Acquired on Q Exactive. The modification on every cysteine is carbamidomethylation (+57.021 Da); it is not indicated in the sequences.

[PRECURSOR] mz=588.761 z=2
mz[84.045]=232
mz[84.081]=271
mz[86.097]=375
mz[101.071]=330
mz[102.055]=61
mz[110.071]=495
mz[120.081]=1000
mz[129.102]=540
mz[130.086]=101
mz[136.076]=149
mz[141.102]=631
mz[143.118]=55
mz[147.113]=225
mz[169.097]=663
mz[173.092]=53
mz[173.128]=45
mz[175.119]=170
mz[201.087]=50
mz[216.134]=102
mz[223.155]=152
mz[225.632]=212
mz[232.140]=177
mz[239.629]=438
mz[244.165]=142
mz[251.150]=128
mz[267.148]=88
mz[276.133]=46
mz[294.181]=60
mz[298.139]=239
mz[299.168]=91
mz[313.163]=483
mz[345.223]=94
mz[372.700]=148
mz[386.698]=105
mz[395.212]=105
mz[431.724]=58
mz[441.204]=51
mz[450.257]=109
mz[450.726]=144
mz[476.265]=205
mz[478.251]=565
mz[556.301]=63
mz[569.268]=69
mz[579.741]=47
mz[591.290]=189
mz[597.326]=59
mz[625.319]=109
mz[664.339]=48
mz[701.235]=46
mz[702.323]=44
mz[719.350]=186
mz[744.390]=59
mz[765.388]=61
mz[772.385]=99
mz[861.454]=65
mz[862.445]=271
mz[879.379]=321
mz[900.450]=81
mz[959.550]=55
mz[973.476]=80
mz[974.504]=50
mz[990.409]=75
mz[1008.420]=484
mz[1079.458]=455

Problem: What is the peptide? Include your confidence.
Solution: PAECQDMLGR, 99%

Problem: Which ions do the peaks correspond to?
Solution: 169.10 is b2, 141.10 is a2, 1008.42 is y8, 1079.46 is y9, 86.10 is immonium L/I, 101.07 is immonium Q, 879.38 is y7, 298.14 is b3, 84.05 is immonium E-H2O, 476.27 is y4, 591.29 is y5, 719.35 is y6, 232.14 is y2, 175.12 is y1, 345.22 is y3, 990.41 is y8-H2O, 102.06 is immonium E, 702.32 is y6-NH3

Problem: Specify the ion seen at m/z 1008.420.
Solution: m/z 1008.420: y8, the last 8 residues (ECQDMLGR), charge 1+.

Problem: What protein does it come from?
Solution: AP-4 complex subunit beta-1 (AP4B1, Q9Y6B7), residues 488 to 497.

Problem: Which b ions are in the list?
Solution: b2 and b3.